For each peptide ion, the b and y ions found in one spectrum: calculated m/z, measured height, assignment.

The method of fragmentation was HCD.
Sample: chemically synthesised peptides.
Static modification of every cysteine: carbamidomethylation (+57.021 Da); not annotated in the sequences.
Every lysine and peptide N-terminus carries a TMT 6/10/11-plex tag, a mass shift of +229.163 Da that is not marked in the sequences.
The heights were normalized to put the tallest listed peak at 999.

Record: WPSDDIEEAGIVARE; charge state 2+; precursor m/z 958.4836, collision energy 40
<pre>
416.250 / 999 [b1]
715.410 / 500 [y7]
1086.579 / 410 [y10]
830.388 / 380 [b5]
844.452 / 260 [y8]
1201.606 / 230 [y11]
1500.718 / 150 [y14]
644.373 / 130 [y6]
1072.515 / 130 [b7]
304.162 / 120 [y2]
375.199 / 120 [y3]
973.495 / 110 [y9]
474.267 / 100 [y4]
943.472 / 100 [b6]
148.060 / 80 [y1]
587.351 / 80 [y5]
600.334 / 60 [b3]
1329.616 / 40 [b10]
1403.665 / 30 [y13]
</pre>

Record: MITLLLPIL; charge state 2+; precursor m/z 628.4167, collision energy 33
<pre>
801.511 / 999 [b5]
914.595 / 649 [b6]
342.239 / 539 [y3]
688.427 / 500 [b4]
575.342 / 110 [b3]
245.186 / 80 [y2]
474.295 / 60 [b2]
361.211 / 40 [b1]
455.323 / 40 [y4]
</pre>

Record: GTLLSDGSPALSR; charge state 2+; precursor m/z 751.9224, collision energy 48
<pre>
388.239 / 999 [b2]
501.323 / 939 [b3]
175.119 / 819 [y1]
687.378 / 669 [y7]
287.192 / 480 [b1]
614.407 / 420 [b4]
816.466 / 270 [b6]
543.325 / 220 [y5]
262.151 / 200 [y2]
873.488 / 170 [b7]
960.520 / 130 [b8]
701.440 / 120 [b5]
375.235 / 80 [y3]
446.272 / 40 [y4]
889.437 / 40 [y9]
630.357 / 30 [y6]
802.405 / 30 [y8]
1002.521 / 20 [y10]
1115.605 / 20 [y11]
</pre>

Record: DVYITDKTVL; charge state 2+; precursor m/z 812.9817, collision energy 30
<pre>
747.434 / 999 [b9^2]
697.900 / 579 [b8^2]
689.476 / 549 [y4]
345.197 / 440 [b1]
936.488 / 400 [b6]
444.266 / 340 [b2]
607.329 / 280 [b3]
647.376 / 250 [b7^2]
720.413 / 220 [b4]
905.551 / 200 [y6]
1181.698 / 170 [y8]
1018.635 / 110 [y7]
1280.766 / 90 [y9]
821.461 / 80 [b5]
231.170 / 20 [y2]
</pre>

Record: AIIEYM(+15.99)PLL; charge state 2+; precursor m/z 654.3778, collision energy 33
<pre>
819.481 / 999 [b5]
966.517 / 999 [b6]
656.418 / 869 [b4]
342.239 / 689 [y3]
527.375 / 230 [b3]
414.291 / 180 [b2]
245.186 / 150 [y2]
301.207 / 50 [b1]
489.274 / 20 [y4]
</pre>

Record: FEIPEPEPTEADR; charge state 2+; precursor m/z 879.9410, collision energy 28
<pre>
619.365 / 999 [b3]
506.281 / 819 [b2]
1140.517 / 529 [y10]
175.119 / 430 [y1]
845.461 / 370 [b5]
914.421 / 350 [y8]
688.326 / 340 [y6]
377.239 / 220 [b1]
361.183 / 160 [y3]
1071.556 / 160 [b7]
1253.601 / 100 [y11]
1382.643 / 40 [y12]
1584.763 / 30 [b12]
290.146 / 20 [y2]
490.226 / 20 [y4]
716.418 / 20 [b4]
1398.699 / 20 [b10]
1043.464 / 10 [y9]
</pre>

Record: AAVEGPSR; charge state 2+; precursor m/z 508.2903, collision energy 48
<pre>
416.225 / 999 [y4]
372.244 / 869 [b2]
471.313 / 549 [b3]
175.119 / 500 [y1]
301.207 / 500 [b1]
657.377 / 410 [b5]
600.355 / 370 [b4]
715.373 / 110 [y7]
359.204 / 80 [y3]
545.268 / 60 [y5]
644.336 / 60 [y6]
262.151 / 40 [y2]
</pre>

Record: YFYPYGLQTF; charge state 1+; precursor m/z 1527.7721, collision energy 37
<pre>
540.302 / 999 [b2]
393.234 / 919 [b1]
703.365 / 579 [b3]
1020.503 / 110 [b6]
963.481 / 90 [b5]
800.418 / 50 [b4]
166.086 / 30 [y1]
1133.587 / 20 [b7]
825.414 / 10 [y7]
</pre>

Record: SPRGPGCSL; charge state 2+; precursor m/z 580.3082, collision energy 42
<pre>
317.202 / 999 [b1]
843.414 / 754 [y8]
219.134 / 528 [y2]
533.239 / 452 [y5]
590.260 / 358 [y6]
132.102 / 302 [y1]
514.761 / 264 [b8^2]
391.230 / 226 [b6^2]
471.245 / 226 [b7^2]
570.356 / 170 [b3]
314.192 / 151 [b4^2]
379.165 / 113 [y3]
781.452 / 113 [b6]
627.378 / 57 [b4]
746.361 / 57 [y7]
</pre>

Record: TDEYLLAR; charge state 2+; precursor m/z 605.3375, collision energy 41
<pre>
738.351 / 999 [b4]
175.119 / 979 [y1]
575.287 / 879 [b3]
851.435 / 579 [b5]
446.245 / 470 [b2]
764.430 / 440 [y6]
635.388 / 230 [y5]
246.156 / 140 [y2]
359.240 / 100 [y3]
964.519 / 100 [b6]
879.457 / 90 [y7]
331.218 / 80 [b1]
472.324 / 80 [y4]
</pre>

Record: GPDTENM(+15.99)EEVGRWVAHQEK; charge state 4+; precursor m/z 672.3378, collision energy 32
<pre>
633.377 / 999 [y3]
505.318 / 814 [y2]
385.722 / 777 [y4^2]
958.954 / 592 [b15^2]
376.276 / 481 [y1]
729.362 / 444 [b5]
499.271 / 370 [b3]
719.909 / 370 [y10^2]
848.952 / 370 [y12^2]
670.375 / 333 [y9^2]
784.431 / 296 [y11^2]
843.405 / 296 [b6]
600.319 / 222 [b4]
653.330 / 222 [y14^3]
685.325 / 185 [b16^3]
728.011 / 185 [b17^3]
923.436 / 185 [b14^2]
1027.484 / 185 [b16^2]
317.192 / 148 [y3^2]
421.240 / 148 [y5^2]
523.290 / 111 [y11^3]
730.027 / 111 [y16^3]
770.436 / 111 [y4]
841.473 / 111 [y5]
480.275 / 74 [y10^3]
873.901 / 74 [b13^2]
287.192 / 37 [b1]
566.304 / 37 [y12^3]
641.865 / 37 [y8^2]
771.025 / 37 [b18^3]
780.862 / 37 [b12^2]
922.470 / 37 [y13^2]
</pre>

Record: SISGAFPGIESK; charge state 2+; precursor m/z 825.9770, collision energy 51
<pre>
317.202 / 999 [b1]
574.340 / 679 [b4]
517.318 / 420 [b3]
430.286 / 280 [b2]
645.377 / 270 [b5]
463.308 / 160 [y2]
376.276 / 140 [y1]
592.350 / 70 [y3]
792.445 / 50 [b6]
859.509 / 30 [y6]
762.456 / 20 [y5]
705.434 / 10 [y4]
</pre>

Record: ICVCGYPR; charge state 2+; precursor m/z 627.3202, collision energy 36
<pre>
819.405 / 999 [b5]
911.386 / 838 [y7]
982.469 / 706 [b6]
175.119 / 494 [y1]
602.353 / 394 [b3]
503.285 / 343 [b2]
343.254 / 323 [b1]
272.172 / 262 [y2]
762.384 / 242 [b4]
652.287 / 202 [y5]
751.356 / 182 [y6]
492.257 / 101 [y4]
435.235 / 50 [y3]
</pre>